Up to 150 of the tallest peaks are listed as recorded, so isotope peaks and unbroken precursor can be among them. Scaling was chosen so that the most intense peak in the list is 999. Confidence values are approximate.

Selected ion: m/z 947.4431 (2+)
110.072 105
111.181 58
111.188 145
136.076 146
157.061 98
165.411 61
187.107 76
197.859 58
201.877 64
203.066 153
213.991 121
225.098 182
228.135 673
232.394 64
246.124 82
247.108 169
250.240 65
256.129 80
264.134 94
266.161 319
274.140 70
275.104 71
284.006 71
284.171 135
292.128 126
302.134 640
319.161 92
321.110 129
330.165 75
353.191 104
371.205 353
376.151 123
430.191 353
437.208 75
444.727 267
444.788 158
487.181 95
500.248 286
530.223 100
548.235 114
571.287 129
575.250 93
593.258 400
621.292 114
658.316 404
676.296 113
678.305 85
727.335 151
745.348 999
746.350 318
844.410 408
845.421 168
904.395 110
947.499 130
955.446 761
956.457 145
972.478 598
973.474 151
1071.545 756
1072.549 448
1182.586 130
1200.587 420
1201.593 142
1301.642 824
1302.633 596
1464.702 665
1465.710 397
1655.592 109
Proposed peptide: SDVQYTEVQVSSAESHK
Confidence: 99%
Protein: Platelet endothelial cell adhesion molecule (PECAM1, P16284)
Residues: 686-702
Organism: Homo sapiens
Observed mass: 1892.872 Da
Identified fragments:
immonium H: 110.072
immonium Y: 136.076
VS internal: 187.107
b2+: 203.066
SH internal: 225.098
VQ internal: 228.135
QY-CO internal: 264.134
y2-H2O+: 266.161
a3+: 274.140
y2+: 284.171
QY internal: 292.128
b3+: 302.134
TEV internal: 330.165
y3-H2O+: 353.191
y3+: 371.205
b4+: 430.191
y4+: 500.248
y5+: 571.287
b5-H2O+: 575.250
b5+: 593.258
y6+: 658.316
b6-H2O+: 676.296
y7-H2O+: 727.335
y7+: 745.348
y7+ 13C: 746.350
y8+: 844.410
b8-H2O+: 904.395
y9-NH3+: 955.446
y9-NH3+ 13C: 956.457
y9+: 972.478
y9+ 13C: 973.474
y10+: 1071.545
y10+ 13C: 1072.549
y11-H2O+: 1182.586
y11+: 1200.587
y11+ 13C: 1201.593
y12+: 1301.642
y13+: 1464.702
y13+ 13C: 1465.710

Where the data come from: The sample originates from Homo sapiens. These are HCD spectra.